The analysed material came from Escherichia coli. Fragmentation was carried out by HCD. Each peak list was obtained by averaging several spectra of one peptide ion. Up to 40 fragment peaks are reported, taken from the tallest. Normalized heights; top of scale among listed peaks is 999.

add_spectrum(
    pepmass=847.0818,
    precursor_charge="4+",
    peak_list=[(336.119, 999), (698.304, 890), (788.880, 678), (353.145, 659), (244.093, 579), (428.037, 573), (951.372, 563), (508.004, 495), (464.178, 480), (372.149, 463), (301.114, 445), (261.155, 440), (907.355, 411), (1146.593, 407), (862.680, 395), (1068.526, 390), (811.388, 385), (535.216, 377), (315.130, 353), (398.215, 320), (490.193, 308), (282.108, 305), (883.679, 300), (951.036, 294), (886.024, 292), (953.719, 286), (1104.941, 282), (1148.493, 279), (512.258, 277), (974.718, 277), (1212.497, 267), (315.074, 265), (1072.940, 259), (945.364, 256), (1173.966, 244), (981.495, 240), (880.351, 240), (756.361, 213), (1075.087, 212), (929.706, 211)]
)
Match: YGDQAMAGMDHSQMMGHMGHGNM(ox)NHMNHGGK - 60%; or YGDQAMAGMDHSQMMGHMGHGNMNHM(ox)NHGGK - 20%; or anything else - 20%
The doubt is over which residue is modified.
Fragment matches, taking the likeliest candidate: y(3) (261.155), y(4) (398.215), y(5) (512.258), y(11) (1212.497), y(20) 2+ (1104.941), y(24) 3+ (883.679), y(25) 3+ (907.355), y(26) 3+ (951.036), y(27) 3+ (974.718), b(3) (336.119), b(4) (464.178), b(5) (535.216), y(11)-CH4SO (1148.493), y(20)-CH4SO 2+ (1072.940), internal-GDQ (301.114), internal-DQA (315.130), internal-GDQA (372.149), y(26) 3+ 13C (951.372)